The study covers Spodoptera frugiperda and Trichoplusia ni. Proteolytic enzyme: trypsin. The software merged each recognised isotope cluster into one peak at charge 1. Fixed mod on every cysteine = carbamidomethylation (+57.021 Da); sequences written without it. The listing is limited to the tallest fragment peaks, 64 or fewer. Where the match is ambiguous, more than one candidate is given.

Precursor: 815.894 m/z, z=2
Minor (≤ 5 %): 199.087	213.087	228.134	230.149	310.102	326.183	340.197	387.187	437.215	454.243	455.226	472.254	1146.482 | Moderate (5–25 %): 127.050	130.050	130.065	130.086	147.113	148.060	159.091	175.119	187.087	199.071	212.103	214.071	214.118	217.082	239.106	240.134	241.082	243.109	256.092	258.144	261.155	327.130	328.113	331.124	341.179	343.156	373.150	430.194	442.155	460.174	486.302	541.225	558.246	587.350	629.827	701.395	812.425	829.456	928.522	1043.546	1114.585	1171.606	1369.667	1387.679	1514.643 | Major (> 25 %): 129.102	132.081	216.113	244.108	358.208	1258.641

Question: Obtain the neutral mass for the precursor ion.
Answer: Using (m/z − 1.00728) × 2, the mass is 1629.773 Da.

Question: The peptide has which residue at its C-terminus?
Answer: Lysine, written K.

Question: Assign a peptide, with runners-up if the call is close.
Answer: GWESGADVQNTKPNK, confident

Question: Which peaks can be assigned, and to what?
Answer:
  129.102 y1-H2O
  130.086 y1-NH3
  147.113 y1
  159.091 Imm-W
  199.071 internal-ES-H2O
  212.103 internal-PN
  216.113 a2
  217.082 internal-ES
  228.134 internal-VQ
  230.149 internal-TK
  243.109 internal-QN
  244.108 b2
  261.155 y2
  331.124 internal-SGAD
  340.197 y3-H2O
  341.179 y3-NH3
  358.208 y3
  373.150 b3
  472.254 internal-QNTK
  486.302 y4
  587.350 y5
  629.827 y12++
  701.395 y6
  812.425 y7-NH3
  829.456 y7
  928.522 y8
  1043.546 y9
  1114.585 y10
  1171.606 y11
  1258.641 y12
  1369.667 y13-H2O
  1387.679 y13

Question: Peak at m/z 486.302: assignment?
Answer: The peak at m/z 486.302 is the ion y4, which here means the last 4 residues (KPNK), charge 1+.

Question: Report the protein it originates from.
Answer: Saccharopine dehydrogenase-like oxidoreductase (LOC118262257, A0A9R0CU01, Spodoptera frugiperda), residues 339 to 353; number of other genes with the same peptide: 1.

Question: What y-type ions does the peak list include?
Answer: y1, y2, y3, y4, y5, y6, y7, y8, y9, y10, y11, y12 and y13.